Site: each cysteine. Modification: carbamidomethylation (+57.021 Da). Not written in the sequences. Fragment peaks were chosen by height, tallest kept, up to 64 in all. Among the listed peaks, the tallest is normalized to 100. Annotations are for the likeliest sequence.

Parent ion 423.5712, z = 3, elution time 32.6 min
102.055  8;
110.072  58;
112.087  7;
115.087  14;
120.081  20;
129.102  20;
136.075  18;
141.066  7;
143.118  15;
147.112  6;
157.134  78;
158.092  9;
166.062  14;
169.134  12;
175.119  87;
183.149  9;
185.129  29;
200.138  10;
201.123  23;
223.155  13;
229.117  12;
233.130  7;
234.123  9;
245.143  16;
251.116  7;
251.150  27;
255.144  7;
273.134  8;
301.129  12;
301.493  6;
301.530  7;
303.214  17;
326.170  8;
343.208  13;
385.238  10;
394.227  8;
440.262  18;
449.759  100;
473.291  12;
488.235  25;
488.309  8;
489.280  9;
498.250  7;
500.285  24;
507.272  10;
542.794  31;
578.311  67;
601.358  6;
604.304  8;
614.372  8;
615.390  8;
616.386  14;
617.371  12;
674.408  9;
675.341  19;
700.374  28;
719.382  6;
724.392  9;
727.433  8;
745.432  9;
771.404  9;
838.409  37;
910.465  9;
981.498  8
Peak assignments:
175.12: y1 +R
500.29: y4 +PLD
385.24: y6++ +RI
449.76: y7++ +E
507.27: y8++ +D
542.79: y9++ +A
578.31: y10++ +A
185.13: b2 +LA
158.09: y1-NH3
157.13: a2
326.17: internal PLD
102.06: imm. E
112.09: imm. R-NH3
Likeliest peptide: LAADERIPLDR
Probability: 99%
Mods: none; Chemical formula: C54H93N17O18; Monoisotopic mass: 1267.6884 Da; Precursor error: +2.6 ppm; Share of listed intensity explained: 41%; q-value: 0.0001; Source protein: Adenylosuccinate lyase (purB, A0ABY6I271); Location: 423-433; Species: Streptomyces peucetius; Neutral mass: 1267.692 Da; Order not shown by the fragments: R6-I7, P8-D10

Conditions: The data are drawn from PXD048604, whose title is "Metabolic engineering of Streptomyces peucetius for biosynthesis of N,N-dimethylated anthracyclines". This sample is of Streptomyces peucetius subsp. caesius origin. Proteins were cut into peptides with trypsin. Instrument: Q Exactive HF; fragmentation: HCD.